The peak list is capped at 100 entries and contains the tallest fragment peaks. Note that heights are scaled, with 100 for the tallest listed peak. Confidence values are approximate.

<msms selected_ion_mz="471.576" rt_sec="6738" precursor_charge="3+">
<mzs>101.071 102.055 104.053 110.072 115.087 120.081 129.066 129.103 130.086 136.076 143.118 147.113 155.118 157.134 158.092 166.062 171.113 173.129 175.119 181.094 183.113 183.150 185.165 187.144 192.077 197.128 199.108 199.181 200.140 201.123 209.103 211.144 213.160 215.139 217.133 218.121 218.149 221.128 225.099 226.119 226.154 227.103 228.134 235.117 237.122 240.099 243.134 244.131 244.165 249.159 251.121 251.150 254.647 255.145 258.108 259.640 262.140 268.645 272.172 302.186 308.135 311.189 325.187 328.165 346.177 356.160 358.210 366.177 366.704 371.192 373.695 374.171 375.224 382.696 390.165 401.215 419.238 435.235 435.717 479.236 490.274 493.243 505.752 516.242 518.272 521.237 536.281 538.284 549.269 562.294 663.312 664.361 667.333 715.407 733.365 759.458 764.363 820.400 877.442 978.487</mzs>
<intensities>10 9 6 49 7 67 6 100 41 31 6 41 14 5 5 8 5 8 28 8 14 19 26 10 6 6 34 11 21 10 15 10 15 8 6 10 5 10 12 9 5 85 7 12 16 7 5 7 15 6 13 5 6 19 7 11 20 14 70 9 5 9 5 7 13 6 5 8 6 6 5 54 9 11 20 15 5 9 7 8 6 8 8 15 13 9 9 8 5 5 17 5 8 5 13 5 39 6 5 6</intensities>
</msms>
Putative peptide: VSLDM(ox)TTLTIM(ox)R
Confidence in the match: 0.70
Precursor neutral mass: 1411.706 Da
Fragment annotation: {"y1": 175.119, "y3": 435.235, "y3++": 218.121, "y4": 536.281, "y4++": 268.645, "y5++": 325.187, "b6": 663.312, "b7": 764.363, "b8": 877.442, "b9": 978.487, "y1-NH3": 158.092, "y4-H2O": 518.272, "y4-H2O++": 259.640, "y6-H2O++": 366.704, "Imm-M": 104.053}

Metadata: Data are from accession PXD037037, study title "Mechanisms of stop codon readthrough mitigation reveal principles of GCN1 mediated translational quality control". The study covers Caenorhabditis elegans and Homo sapiens. Enzyme used for proteolysis: trypsin. Run on Q Exactive HF, fragmented with HCD.